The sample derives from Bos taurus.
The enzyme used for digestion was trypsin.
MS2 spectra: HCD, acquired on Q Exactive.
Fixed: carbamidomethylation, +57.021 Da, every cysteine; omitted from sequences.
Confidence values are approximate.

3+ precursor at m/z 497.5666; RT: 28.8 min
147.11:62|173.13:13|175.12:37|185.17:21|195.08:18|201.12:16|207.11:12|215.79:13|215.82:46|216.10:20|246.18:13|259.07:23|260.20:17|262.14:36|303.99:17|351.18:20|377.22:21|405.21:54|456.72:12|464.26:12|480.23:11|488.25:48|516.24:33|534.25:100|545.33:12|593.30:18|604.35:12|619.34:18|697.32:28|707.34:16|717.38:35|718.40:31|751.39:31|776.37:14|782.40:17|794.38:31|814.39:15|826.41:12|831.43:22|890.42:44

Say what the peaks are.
[(534.25, "y(4)"), (405.21, "y(3)"), (175.12, "y(1)"), (516.24, "y(4)-18"), (794.38, "b(7)"), (697.32, "y(5)"), (351.18, "b(3)"), (593.30, "b(5)"), (707.34, "b(6)"), (776.37, "b(7)-18"), (464.26, "b(4)")]

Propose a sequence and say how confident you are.
NVHIENSYETER (0.99)

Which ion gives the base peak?
The peak at m/z 534.25 is the ion y(4), which here means the last 4 residues (ETER), charge 1+.